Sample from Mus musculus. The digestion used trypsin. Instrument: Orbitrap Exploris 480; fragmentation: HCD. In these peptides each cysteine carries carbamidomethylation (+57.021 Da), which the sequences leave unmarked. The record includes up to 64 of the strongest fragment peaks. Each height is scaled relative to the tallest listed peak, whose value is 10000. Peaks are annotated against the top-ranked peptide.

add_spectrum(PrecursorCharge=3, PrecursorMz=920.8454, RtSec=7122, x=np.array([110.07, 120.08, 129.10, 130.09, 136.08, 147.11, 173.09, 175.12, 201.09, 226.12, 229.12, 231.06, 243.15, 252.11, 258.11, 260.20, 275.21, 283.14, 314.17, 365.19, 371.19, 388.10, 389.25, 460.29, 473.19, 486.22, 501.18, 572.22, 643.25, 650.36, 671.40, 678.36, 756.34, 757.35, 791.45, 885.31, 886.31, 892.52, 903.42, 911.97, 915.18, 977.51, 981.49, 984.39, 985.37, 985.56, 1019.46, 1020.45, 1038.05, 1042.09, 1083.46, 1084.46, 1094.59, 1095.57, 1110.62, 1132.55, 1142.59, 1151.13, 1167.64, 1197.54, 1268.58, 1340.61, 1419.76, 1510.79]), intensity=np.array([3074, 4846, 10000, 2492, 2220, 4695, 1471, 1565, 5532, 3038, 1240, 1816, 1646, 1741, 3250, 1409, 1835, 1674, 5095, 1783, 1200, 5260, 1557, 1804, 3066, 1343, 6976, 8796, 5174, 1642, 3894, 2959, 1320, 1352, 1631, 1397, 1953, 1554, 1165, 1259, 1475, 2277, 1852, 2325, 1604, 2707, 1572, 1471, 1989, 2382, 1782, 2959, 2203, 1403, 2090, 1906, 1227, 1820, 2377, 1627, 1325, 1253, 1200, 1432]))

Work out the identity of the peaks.
y1 147.11
y2 275.21
y3 389.25
y4 460.29
y11^2 671.40
y15^2 892.52
y17^2 985.56
y18^2 1042.09
y19^2 1110.62
y20^2 1167.64
b2 201.09
b3 314.17
b6 678.36
b7 791.45
b9 977.51
b13 1419.76
b17^2 981.49
b18^2 1038.05
b19^2 1094.59
b20^2 1151.13
y1-H2O 129.10
y1-NH3 130.09
a2 173.09
a6 650.36
precursor-NH3^3 915.18
int(INH) 365.19
immonium H 110.07

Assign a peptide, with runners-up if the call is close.
AEIINHLADLLTDQREEILLANKK, probability 0.99